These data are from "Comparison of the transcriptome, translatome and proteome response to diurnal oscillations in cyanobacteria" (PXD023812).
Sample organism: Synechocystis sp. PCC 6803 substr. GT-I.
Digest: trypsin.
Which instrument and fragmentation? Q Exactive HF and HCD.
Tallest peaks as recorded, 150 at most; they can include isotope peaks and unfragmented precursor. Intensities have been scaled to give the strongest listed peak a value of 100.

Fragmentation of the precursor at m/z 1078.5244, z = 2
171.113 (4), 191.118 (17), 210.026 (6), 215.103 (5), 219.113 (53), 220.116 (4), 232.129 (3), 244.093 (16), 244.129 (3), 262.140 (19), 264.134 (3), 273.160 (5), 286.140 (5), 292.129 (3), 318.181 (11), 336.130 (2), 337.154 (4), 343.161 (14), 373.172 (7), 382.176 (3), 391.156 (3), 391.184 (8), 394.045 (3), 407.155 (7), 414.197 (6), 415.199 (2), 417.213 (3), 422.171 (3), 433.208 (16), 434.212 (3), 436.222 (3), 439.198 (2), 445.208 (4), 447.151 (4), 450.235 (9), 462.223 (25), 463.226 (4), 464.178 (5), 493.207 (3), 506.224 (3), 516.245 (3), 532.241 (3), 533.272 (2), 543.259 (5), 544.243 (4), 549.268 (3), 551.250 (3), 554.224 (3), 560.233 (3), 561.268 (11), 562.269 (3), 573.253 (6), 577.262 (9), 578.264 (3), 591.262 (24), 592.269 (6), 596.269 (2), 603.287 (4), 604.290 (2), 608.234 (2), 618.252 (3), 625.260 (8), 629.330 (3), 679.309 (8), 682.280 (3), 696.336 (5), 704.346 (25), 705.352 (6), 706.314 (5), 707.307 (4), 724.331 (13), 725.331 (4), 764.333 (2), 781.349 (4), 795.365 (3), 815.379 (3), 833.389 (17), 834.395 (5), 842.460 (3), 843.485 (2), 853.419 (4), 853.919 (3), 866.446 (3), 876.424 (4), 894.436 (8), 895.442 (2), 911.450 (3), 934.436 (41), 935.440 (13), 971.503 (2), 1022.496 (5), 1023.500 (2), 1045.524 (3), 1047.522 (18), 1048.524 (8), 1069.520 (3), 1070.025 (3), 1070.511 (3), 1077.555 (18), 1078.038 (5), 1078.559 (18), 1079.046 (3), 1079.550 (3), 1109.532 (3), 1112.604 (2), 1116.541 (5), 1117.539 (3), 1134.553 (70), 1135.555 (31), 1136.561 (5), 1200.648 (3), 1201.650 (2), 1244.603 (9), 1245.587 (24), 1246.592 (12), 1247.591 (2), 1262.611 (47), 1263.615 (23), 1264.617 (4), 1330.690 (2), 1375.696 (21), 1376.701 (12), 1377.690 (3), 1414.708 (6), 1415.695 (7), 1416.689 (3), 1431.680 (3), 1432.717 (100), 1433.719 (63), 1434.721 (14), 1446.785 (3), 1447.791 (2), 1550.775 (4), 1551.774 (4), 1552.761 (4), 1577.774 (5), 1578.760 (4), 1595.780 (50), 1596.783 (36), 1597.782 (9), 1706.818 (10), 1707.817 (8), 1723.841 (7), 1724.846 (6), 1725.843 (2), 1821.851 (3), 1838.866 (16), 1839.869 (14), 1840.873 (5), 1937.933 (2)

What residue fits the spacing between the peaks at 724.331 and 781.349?
They sit 57.018 apart, and that matches glycine (G) (residue mass 57.021).

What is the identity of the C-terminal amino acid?
K, that is, lysine.

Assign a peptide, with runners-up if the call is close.
1) FAVDQYGLQSLTELEAEDK (prob. 99%)

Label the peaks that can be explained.
- 1432.72: y13
- 1134.55: y10
- 1433.72: y13 isotope
- 219.11: b2
- 1595.78: y14
- 1262.61: y11
- 934.44: y8
- 1596.78: y14 isotope
- 1135.56: y10 isotope
- 704.35: y6
- 462.22: y4
- 591.26: y5
- 1245.59: y11-17
- 1263.62: y11 isotope
- 1375.70: y12
- 262.14: y2
- 1047.52: y9
- 833.39: y7
- 191.12: a2
- 1838.87: y16
- 244.09: DQ internal
- 433.21: b4
- 1839.87: y16 isotope
- 1434.72: y13 2nd isotope
- 343.16: VDQ internal
- 935.44: y8 isotope
- 724.33: b6
- 1246.59: y11-17 isotope
- 1376.70: y12 isotope
- 561.27: b5
- 318.18: b3
- 1706.82: y15-17
- 1244.60: y11-18
- 1597.78: y14 2nd isotope
- 1048.52: y9 isotope
- 1707.82: y15-17 isotope
- 894.44: b8
- 391.18: y3
- 407.16: DQY internal
- 373.17: y3-18
- 1415.70: y13-17
- 1723.84: y15
- 705.35: y6 isotope
- 573.25: y5-18
- 1724.85: y15 isotope
- 1414.71: y13-18
- 414.20: AVDQ internal
- 592.27: y5 isotope
- 1116.54: y10-18
- 706.31: b6-18
- 1022.50: b9
- 464.18: DQYG internal
- 696.34: a6
- 286.14: AVD internal
- 1136.56: y10 2nd isotope
- 543.26: b5-18
- 1840.87: y16 2nd isotope
- 834.40: y7 isotope
- 215.10: VD internal
- 1577.77: y14-18
- 853.42: y15-18^2+
- 781.35: b7
- 1264.62: y11 2nd isotope
- 220.12: b2 isotope
- 463.23: y4 isotope
- 707.31: b6-17
- 544.24: b5-17
- 876.42: b8-18
- 725.33: b6 isotope
- 171.11: AV internal
- 292.13: QY internal
- 506.22: VDQY internal
- 853.92: y15-18^2+ isotope
- 1069.52: p-18^2+
- 264.13: QY-28 internal
- 434.21: b4 isotope
- 866.45: a8
- 1070.03: p-18^2+ isotope
- 1117.54: y10-18 isotope
- 815.38: y7-18
- 1821.85: y16-17
- 1416.69: y13-17 isotope
- 562.27: b5 isotope
- 1109.53: b10
- 244.13: y2-18
- 533.27: a5
- 895.44: b8 isotope
- 415.20: AVDQ internal isotope
- 1725.84: y15 2nd isotope
- 1937.93: y17
- 1023.50: b9 isotope
- 1247.59: y11-17 2nd isotope

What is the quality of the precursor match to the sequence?
Theoretical m/z = 1078.5233, thus error = +1.0 ppm.